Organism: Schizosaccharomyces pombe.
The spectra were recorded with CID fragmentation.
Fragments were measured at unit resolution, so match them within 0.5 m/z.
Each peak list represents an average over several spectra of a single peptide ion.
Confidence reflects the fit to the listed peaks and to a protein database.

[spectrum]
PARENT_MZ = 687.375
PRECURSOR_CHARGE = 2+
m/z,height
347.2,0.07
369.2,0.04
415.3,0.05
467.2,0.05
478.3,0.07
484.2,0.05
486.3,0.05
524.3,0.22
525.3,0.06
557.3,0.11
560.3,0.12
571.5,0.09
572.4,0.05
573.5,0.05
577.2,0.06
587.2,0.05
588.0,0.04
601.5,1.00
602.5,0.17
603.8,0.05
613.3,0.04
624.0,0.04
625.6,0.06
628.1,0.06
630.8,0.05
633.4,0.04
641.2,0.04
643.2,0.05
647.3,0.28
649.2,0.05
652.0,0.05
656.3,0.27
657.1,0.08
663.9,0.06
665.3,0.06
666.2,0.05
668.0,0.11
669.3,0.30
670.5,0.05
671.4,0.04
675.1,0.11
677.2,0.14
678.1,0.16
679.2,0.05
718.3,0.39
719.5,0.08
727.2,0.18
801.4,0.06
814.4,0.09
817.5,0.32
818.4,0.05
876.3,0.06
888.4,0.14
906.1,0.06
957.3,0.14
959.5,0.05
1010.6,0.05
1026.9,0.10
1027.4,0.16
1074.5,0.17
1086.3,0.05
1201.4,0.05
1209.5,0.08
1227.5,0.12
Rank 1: LWDAAVASNVSIK - high
Elemental formula: C62H100N16O19; Monoisotopic mass: 1372.7351 Da; Cleavages seen: 10 of 12; Protein: Probable low-specificity L-threonine aldolase (gly1, O13940); Organism: Schizosaccharomyces pombe
Marked peaks: y3 at 347.2, y5 at 560.3, y6 at 647.3, y7 at 718.3, y8 at 817.5, y9 at 888.4, y10 at 959.5, y11 at 1074.5, y12++ at 630.8, b4 at 486.3, b5 at 557.3, b6 at 656.3, b7 at 727.2, b8 at 814.4, b10 at 1027.4, b12 at 1227.5, b12-H2O at 1209.5, parent-H2O++ at 678.1, y8 13C at 818.4